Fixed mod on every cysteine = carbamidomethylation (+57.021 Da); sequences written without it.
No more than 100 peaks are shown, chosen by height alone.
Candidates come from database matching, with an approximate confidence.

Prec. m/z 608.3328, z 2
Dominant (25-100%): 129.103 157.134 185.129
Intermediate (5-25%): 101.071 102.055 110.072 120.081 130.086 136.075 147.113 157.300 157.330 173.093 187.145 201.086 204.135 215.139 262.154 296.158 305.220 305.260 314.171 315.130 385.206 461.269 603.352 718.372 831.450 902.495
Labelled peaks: 102.055 imm E; 129.103 y1-H2O; 130.086 y1-NH3; 147.113 y1; 157.134 a2; 173.093 internal-EA-CO; 185.129 b2; 201.086 internal-EA; 204.135 y2; 296.158 b3-H2O; 314.171 b3; 315.130 internal-DAAG; 385.206 b4; 461.269 y5; 603.352 y7; 718.372 y8; 831.450 y9; 902.495 y10
Peptide call: ALEAIDAAGVTGK
Est. probability: 99%
Other candidates: none in contention
Molecular formula: C52H90N14O19
Theoretical neutral mass: 1214.6507 Da
Error: +0.3 ppm
Cleavages seen: 8 of 12
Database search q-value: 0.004
Protein: Phosphoenolpyruvate carboxylase (ppc, Q0K7M4)
Species: Cupriavidus necator
Peptide ends: one end was not made by the enzyme
Stretches of unproven order: A1-L2, G9-T11

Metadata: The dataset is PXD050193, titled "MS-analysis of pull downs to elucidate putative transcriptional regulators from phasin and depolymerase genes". The analysed material came from Cupriavidus necator H16. Biotinylated promoter DNA on streptavidin magnetic beads pulled down proteins from French-press lysates. Eluates were separated by SDS-PAGE, then in-gel reduced, alkylated and trypsin-digested, and desalted on C18 StageTips. Analysis used a 50 cm C18 nanoLC column on a Q Exactive HF, DDA top10 HCD. Protein digestion was performed with trypsin. Data acquired on Q Exactive HF. Fragment peaks have been charge-reduced to 1+ wherever their charge could be determined.